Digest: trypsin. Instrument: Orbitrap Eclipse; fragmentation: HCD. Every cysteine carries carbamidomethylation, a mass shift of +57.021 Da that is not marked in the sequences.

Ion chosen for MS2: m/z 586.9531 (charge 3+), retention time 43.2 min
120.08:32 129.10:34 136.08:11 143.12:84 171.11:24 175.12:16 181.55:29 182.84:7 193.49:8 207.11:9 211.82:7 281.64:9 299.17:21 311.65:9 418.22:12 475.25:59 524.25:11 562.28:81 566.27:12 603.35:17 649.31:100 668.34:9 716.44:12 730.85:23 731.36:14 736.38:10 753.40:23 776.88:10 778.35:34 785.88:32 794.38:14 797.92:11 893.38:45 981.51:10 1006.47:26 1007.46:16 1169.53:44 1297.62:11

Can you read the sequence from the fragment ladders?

The uncharged mass of the precursor at m/z 586.9531 (3+) is 1757.837 Da.

Take water plus a proton (19.018) as the start and read the y series from the C-terminus:
y1 175.12: +156.10 = R
y3 418.22: +243.10 = tentatively D + Q, or E + N, or G + W, order unknown
y4 475.25: +57.03 = G
y5 562.28: +87.03 = S
y6 649.31: +87.03 = S
y7 778.35: +129.04 = E
y8 893.38: +115.03 = D
y9 1006.47: +113.09 = L/I
y10 1169.53: +163.06 = Y
y11 1297.62: +128.09 = K
Delta (MH+ - last y): 461.22 = an unread stretch

From the N-terminus, the b series, with one proton (1.007) as its origin:
b2 171.11: +170.10 = tentatively A + V, or G + L/I, order unknown
b3 299.17: +128.06 = Q
b ion 753.40: +454.23 = an unread stretch
b ion 981.51: +228.11 = tentatively D + L/I, or E + V, or M + P, order unknown

b 299.17 plus y 1297.62 differs from the neutral mass plus two protons by 163.06 = Y

Together the steps give {170.10}QYKYLDESSG{243.10}R, with each open stretch written as its mass. Mass does not tell L from I, so L stands for either.

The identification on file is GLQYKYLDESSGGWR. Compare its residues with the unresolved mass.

- GL: calculated 170.106, observed 170.10
- GW: calculated 243.101, observed 243.10
Peptide mass: 1757.837 Da (calculated).

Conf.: 99%
Peak identities:
y1: 175.12
y3: 418.22
y4: 475.25
y5: 562.28
y5(2+): 281.64
y6: 649.31
y7: 778.35
y8: 893.38
y9: 1006.47
y10: 1169.53
y11: 1297.62
y12(2+): 730.85
b2: 171.11
b3: 299.17
b6: 753.40
b8: 981.51
y13-H2O(2+): 785.88
b6-NH3: 736.38
a2: 143.12
immonium Y: 136.08